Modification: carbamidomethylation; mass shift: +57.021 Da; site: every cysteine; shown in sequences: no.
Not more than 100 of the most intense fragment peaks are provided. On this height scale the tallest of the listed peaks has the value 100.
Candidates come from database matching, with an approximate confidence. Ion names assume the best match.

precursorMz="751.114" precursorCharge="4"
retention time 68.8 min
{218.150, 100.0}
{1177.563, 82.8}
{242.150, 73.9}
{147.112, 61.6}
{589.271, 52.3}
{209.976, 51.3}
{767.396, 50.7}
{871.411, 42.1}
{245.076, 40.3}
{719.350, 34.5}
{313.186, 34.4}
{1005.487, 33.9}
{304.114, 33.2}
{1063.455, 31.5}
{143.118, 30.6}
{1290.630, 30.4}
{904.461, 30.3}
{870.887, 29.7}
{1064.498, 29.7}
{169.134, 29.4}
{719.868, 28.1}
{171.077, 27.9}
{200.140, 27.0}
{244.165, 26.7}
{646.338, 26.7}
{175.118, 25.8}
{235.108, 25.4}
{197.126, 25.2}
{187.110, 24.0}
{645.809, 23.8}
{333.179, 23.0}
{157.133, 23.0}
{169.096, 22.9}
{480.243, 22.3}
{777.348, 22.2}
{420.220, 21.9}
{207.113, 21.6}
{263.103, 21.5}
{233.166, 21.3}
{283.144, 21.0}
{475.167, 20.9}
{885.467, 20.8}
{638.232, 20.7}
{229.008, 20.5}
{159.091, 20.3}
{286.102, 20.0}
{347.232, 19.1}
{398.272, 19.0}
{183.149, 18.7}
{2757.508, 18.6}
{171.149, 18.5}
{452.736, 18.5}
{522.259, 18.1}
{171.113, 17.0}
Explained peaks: 147.112 -> y1 +K, 218.150 -> y2 +A, 333.179 -> y3 +D, 480.243 -> y4 +F, 767.396 -> y7 +SSI, 904.461 -> y8 +H, 452.736 -> y8(2+), 1005.487 -> y9 +T, 1177.563 -> y11 +GD, 589.271 -> y11(2+), 1290.630 -> y12 +L, 645.809 -> y12(2+), 719.350 -> y13(2+) +F, 242.150 -> b3 +AGI, 200.140 -> y2-18, 286.102 -> internal-STD-18, 304.114 -> internal-STD, 475.167 -> internal-TEDE
Putative IDs:
* AGILAYTEDEVVSTDFLGDTHSSIFDAK | probable
Modifications: none; Elemental formula: C133H201N31O48; Theoretical neutral mass: 3000.4240 Da; Matched intensity: 45%; From protein: Glyceraldehyde-3-phosphate dehydrogenase, testis-specific (GAPDHS, O14556); Measured neutral mass: 3000.427 Da; Cleavage: one end was not made by the enzyme; Order not shown by the fragments: A1-I3, L4-D15, G18-D19, S22-I24

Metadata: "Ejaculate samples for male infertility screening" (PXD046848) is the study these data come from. The sample comes from Homo sapiens. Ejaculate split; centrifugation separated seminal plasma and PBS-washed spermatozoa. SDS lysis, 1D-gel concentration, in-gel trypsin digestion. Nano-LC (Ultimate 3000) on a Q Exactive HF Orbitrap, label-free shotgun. Sample details: material: spermatozoa; clinical group: healthy normozoospermic fertile. Digested with trypsin. Instrument used: Q Exactive HF.